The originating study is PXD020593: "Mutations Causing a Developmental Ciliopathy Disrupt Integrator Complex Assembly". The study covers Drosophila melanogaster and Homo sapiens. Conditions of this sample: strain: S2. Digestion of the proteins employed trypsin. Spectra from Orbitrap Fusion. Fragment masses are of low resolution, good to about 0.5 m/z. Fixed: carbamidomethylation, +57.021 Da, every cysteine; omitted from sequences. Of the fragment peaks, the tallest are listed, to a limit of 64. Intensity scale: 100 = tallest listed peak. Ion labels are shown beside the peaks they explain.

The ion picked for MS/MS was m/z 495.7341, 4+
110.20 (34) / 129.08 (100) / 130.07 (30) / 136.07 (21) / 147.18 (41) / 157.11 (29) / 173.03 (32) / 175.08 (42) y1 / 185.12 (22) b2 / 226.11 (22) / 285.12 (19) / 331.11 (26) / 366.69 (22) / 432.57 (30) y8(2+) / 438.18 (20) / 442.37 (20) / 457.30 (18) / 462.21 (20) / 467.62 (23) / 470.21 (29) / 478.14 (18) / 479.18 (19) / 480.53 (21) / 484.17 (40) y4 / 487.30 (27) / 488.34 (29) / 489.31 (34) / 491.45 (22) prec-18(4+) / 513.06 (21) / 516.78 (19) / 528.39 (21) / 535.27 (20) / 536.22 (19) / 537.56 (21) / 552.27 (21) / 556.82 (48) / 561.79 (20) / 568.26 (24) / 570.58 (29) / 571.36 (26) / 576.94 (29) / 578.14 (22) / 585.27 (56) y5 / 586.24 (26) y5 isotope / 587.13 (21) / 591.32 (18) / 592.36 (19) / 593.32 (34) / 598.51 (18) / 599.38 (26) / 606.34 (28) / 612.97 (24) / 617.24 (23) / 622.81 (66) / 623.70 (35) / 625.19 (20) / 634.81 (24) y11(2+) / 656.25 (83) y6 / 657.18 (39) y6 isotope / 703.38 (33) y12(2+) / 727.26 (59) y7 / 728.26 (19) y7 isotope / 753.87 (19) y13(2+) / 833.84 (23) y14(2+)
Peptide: IAECTHFEQHAATATHR
Match probability: 0.99
Also possible: nothing close
Mods: only the fixed ones; Elemental formula: C83H126N28O27S; Error: +0.3 ppm; Intensity explained: 29%; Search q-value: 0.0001; Source protein: Transcriptional adapter 2b (Ada2b, Q8I8V0); Location: 304-320; Residues the ladder does not order: I1-A2, F7-Q9, A14-H16